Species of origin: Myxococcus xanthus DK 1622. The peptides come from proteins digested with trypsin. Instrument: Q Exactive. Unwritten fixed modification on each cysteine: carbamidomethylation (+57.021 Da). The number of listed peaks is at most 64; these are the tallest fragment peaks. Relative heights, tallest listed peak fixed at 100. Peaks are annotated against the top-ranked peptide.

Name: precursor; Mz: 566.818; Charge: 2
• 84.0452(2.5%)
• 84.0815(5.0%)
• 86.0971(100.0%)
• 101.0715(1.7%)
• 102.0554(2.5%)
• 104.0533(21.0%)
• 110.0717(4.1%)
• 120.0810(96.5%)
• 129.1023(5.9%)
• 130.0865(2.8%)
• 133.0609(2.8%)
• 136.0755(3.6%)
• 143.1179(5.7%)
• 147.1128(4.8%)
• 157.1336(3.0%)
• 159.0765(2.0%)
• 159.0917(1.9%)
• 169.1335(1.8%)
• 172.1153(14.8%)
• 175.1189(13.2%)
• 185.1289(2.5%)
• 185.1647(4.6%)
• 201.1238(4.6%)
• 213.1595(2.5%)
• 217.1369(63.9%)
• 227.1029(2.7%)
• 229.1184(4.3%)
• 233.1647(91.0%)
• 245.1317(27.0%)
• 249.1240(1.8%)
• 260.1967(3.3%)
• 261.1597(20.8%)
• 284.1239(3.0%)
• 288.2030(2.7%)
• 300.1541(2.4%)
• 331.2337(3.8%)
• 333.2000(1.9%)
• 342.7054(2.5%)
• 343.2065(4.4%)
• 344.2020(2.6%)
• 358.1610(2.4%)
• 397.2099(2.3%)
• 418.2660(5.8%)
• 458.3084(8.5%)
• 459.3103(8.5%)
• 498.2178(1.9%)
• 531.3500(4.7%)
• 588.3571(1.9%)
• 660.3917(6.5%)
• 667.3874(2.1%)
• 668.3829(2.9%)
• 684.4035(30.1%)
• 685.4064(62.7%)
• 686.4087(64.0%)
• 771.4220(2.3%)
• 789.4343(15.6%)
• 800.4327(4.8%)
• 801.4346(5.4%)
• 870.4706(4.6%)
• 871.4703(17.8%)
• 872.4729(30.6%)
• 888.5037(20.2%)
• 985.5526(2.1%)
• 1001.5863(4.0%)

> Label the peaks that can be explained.
y1 at 147.1128 | y2 at 260.1967 | y3 at 331.2337 | y4 at 418.2660 | y5 at 531.3500 | y6 at 660.3917 | y7 at 789.4343 | y8 at 888.5037 | y9 at 1001.5863 | b2 at 245.1317 | b3 at 344.2020 | y1-H2O at 129.1023 | y1-NH3 at 130.0865 | y7-H2O at 771.4220 | y8-NH3 at 871.4703 | a2 at 217.1369 | internal-VEE at 358.1610 | immonium E-H2O at 84.0452 | immonium K-NH3 at 84.0815 | immonium L/I at 86.0971 | immonium E at 102.0554 | immonium M at 104.0533

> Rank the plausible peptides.
MLVEELSALK (near certain, 99%)